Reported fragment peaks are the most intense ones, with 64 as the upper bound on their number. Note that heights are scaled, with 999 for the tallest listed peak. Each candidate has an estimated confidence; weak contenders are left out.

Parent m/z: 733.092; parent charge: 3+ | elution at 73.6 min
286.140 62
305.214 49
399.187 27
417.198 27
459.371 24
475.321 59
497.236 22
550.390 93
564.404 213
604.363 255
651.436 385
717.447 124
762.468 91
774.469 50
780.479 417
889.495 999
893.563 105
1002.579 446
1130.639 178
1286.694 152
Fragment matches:
mz,ion
564.404,y2
651.436,y3
780.479,y4
893.563,y5
475.321,b2
604.363,b3
717.447,b4
774.469,b5
889.495,b6
1002.579,b7
1130.639,b8
762.468,y4-H2O
1286.694,b10-H2O
286.140,int. LGD
417.198,int. SSIE
305.214,intact tag
Top candidate: [TMTpro]-GIELGDIQSSIESIK[TMTpro]
Match confidence: near certain
Formula: C84[13C]14H167N19[15N]4O32; Theoretical neutral mass: 2196.2499 Da; Matched intensity: 96%; Backbone bonds with an ion: 11 of 14; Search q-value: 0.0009; Protein: Oxysterol-binding protein-related protein 8 (OSBPL8, Q9BZF1); Location: 824-838; Measured neutral mass: 2196.254 Da; Order not shown by the fragments: G1-I2, I14-K15

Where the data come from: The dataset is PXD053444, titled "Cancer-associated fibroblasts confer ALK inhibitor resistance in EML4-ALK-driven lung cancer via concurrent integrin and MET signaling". This sample is of Homo sapiens origin. The study asks how cancer-associated fibroblasts make EML4-ALK-driven non-small cell lung cancer cells resistant to ALK kinase inhibitors. Cell-type-specific labelling with amino acid precursors (CTAP) was combined with TMTpro 16-plex expression proteomics to compare cancer cells in monoculture and in coculture with fibroblasts, treated with vehicle (DMSO) or an ALK inhibitor, with 4 replicates each. All runs here are high-pH fractions of one multiplexed pool. Urea lysis, reduction/alkylation, Lys-C digestion, TMTpro 16-plex labelling, pooling, high-pH reversed-phase fractionation into 24 concatenated fractions; nanoLC C18 120-min gradient, Q Exactive HF-X, top-20 DDA. Conditions of this sample: run type: fraction series; extract: whole proteome (no phospho-enrichment); tmt channels: vehicle (DMSO) or ALK inhibitor (AL1), monoculture or coculture with fibroblasts, 4 replicates each; fraction: 16.